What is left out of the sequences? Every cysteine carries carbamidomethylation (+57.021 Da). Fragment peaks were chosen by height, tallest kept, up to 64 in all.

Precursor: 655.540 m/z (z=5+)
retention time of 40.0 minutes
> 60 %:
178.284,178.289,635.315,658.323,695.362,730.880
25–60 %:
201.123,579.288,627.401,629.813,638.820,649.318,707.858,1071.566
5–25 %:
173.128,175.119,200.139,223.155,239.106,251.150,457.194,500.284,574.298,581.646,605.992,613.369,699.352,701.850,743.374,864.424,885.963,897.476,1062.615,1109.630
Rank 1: HIEYSLPHVAELALGGTAVGTGLNTHPEYAR (probable)
Formula: C146H225N41O45
Intensity explained: 57%
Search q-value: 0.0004
Taxon: Escherichia coli
Assignments: 175.119: y1, 635.315: y5, 579.288: y10^2, 629.813: y11^2, 658.323: y12^2, 707.858: y13^2, 251.150: b2, 743.374: b6, 574.298: b10^2, 638.820: b11^2, 695.362: b12^2, 730.880: b13^2, 649.318: y12-18^2, 885.963: b17-18^2, 223.155: a2, 173.128: internal-SL-28, 201.123: internal-SL

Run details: organism=Escherichia coli. Sample details: run type: fraction series; strain: K12; material: affinity pull-down eluate from cell lysate; genotype: SPA-tagged nusG; treatment: anti-FLAG pull-down, bait NusG; extract: sulfo-SDA crosslinked tryptic peptides, peptide size exclusion fraction; fraction: SEC fraction 06. Proteins were proteolysed with trypsin. Instrument = Orbitrap Fusion Lumos.